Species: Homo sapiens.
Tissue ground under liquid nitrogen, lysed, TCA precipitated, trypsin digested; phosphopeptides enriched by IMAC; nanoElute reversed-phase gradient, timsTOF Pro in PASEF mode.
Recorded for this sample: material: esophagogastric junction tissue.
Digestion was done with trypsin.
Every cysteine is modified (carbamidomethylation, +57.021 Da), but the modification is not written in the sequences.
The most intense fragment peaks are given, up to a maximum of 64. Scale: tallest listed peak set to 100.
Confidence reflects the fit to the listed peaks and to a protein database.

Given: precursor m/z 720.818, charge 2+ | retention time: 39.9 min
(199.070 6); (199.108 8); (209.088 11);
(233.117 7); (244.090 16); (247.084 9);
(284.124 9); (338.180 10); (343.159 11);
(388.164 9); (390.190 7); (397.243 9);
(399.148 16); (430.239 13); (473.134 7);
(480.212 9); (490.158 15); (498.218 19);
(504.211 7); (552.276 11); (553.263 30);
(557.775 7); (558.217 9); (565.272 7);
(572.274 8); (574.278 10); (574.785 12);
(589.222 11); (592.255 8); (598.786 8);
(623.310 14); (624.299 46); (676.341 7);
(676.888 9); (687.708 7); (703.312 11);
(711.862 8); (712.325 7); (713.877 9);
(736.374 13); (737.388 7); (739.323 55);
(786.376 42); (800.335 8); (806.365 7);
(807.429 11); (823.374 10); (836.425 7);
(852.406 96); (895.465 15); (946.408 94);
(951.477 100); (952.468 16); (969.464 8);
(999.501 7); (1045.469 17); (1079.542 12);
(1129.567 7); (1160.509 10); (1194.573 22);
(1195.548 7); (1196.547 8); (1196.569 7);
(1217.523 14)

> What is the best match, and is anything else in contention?
DMN(deam)QVLDAYENK
Certainty: 90%
Could also be: DMNQ(deam)VLDAYENK [5%]
The doubt is over which residue is modified.

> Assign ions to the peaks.
N(deam)QV internal 343.159
b4-NH3 473.134
b4 490.158
y4 553.263
b5 589.222
y5 624.299
y6 739.323
y7 852.406
y8 951.477
y9 1079.542
y10 1194.573

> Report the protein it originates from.
Tryptophan--tRNA ligase, cytoplasmic (WARS1, P23381), residues 142 to 153.

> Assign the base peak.
m/z 951.477 is assigned as y8, that is, the last 8 residues (VLDAYENK), charge 1+.

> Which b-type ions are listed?
b4 and b5.

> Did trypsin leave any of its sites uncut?
No missed cleavages.